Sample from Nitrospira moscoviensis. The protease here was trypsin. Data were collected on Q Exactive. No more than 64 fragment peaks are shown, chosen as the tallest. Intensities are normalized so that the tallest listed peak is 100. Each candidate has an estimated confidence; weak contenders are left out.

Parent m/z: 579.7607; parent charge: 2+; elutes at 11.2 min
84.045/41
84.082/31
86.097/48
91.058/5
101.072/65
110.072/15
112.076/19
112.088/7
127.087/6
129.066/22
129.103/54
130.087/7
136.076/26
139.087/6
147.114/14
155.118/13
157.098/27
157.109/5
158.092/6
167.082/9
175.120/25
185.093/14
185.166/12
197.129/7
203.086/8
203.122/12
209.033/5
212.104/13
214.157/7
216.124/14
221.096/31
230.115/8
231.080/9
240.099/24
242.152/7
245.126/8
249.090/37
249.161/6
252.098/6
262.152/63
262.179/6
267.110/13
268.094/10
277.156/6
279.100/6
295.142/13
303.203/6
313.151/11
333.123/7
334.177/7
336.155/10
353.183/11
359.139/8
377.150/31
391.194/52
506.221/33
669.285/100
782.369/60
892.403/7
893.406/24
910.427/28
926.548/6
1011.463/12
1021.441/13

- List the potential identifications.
  M[Oxidation]TQIYDESR
Posterior probability: 99%

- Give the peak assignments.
  669.29 is y5, 101.07 is imm(Q), 262.15 is y2, 782.37 is y6, 391.19 is y3, 86.10 is imm(L/I), 84.05 is imm(E-H2O), 249.09 is b2, 506.22 is y4, 221.10 is a2, 377.15 is b3, 910.43 is y7, 136.08 is imm(Y), 175.12 is y1, 893.41 is y7-NH3, 185.09 is b2-CH4SO, 212.10 is internal TQ-H2O, 313.15 is b3-CH4SO, 231.08 is b2-H2O, 230.12 is internal TQ, 359.14 is b3-H2O, 245.13 is y2-NH3, 214.16 is internal QI-CO, 112.09 is imm(R-NH3), 242.15 is internal QI, 279.10 is internal YD, 158.09 is y1-NH3, 277.16 is internal IY, 249.16 is internal IY-CO, 157.11 is y1-H2O

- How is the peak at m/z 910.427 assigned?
  The annotation at m/z 910.427 is y7, which stands for the last 7 residues (QIYDESR), charge 1+.

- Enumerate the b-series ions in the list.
  b2 and b3.